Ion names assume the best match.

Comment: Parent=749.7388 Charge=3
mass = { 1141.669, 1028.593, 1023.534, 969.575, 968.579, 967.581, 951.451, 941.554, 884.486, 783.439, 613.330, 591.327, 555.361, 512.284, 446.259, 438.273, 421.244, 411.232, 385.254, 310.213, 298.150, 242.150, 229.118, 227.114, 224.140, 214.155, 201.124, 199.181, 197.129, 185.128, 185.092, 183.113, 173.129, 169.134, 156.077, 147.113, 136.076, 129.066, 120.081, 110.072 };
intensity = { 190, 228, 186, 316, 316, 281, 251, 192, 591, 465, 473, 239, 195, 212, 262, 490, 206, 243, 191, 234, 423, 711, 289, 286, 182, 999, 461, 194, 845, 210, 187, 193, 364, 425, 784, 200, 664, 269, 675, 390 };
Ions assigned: 156.077 y1; 227.114 y2; 298.150 y3; 411.232 y4; 512.284 y5; 613.330 y6; 783.439 y8; 884.486 y9; 591.327 y12^2; 242.150 b2; 438.273 b4; 224.140 b2-H2O; 421.244 b4-NH3; 214.155 a2; 169.134 PV-CO internal; 173.129 SL-CO internal; 183.113 SL-H2O internal; 185.092 PS internal; 185.128 IA internal; 197.129 PV internal; 201.124 SL internal; 310.213 IPV internal; 110.072 imm. H
Putative IDs: {"QIPVLQTNN[Deamidated]GPSLTGLTTIAAH": "70%", "QIPVLQTN[Deamidated]NGPSLTGLTTIAAH": "15%", "QIPVLQ[Deamidated]TNNGPSLTGLTTIAAH": "10%"}
Source protein: Eukaryotic translation elongation factor 1 epsilon-1 (EEF1E1, O43324) | Neutral mass: 2246.195 Da

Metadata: The sample was taken from Homo sapiens. These are HCD spectra.